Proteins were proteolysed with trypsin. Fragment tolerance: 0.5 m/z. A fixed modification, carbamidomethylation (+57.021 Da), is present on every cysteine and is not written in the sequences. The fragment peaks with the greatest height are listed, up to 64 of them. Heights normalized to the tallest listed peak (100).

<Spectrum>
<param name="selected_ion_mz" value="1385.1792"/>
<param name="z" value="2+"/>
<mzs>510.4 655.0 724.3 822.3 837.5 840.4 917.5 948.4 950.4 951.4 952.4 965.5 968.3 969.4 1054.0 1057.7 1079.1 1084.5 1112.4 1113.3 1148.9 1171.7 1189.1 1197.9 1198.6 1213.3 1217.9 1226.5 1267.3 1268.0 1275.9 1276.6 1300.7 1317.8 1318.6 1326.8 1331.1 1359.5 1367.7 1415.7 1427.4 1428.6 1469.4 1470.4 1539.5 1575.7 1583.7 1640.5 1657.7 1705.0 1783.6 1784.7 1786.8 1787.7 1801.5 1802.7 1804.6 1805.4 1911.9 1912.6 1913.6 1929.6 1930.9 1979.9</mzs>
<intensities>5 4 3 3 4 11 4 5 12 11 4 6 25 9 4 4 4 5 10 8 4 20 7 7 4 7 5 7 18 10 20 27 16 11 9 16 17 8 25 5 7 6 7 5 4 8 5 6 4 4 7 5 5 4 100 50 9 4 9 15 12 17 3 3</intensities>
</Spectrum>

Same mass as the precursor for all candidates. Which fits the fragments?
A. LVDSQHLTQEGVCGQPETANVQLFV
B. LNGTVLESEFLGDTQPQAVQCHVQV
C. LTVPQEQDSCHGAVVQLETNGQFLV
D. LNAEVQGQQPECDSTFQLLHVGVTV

Pick D, LNAEVQGQQPECDSTFQLLHVGVTV.

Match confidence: confident
Explained peaks: y16 at 1801.5 | y16 13C at 1802.7 | b9 at 968.3 | b23 2+ at 1275.9 | y21 2+ at 1171.7 | y17 at 1929.6 | b24 2+ at 1326.8 | y12 at 1300.7 | y17-NH3 at 1912.6 | y17-NH3 13C at 1913.6 | b9-H2O at 950.4 | b8 at 840.4 | y10 at 1112.4 | b16 at 1804.6 | y17-H2O at 1911.9 | b9 13C at 969.4 | y10 13C at 1113.3 | y14 at 1575.7 | y11 at 1213.3 | b13 at 1469.4 | y16-H2O at 1783.6 | b15-NH3 at 1640.5 | y9-NH3 at 948.4 | y13 at 1415.7 | b13 13C at 1470.4 | y8 at 837.5 | b6 at 655.0 | b14-NH3 at 1539.5 | b16 13C at 1805.4 | b15 at 1657.7 | y7 at 724.3 | b8-H2O at 822.3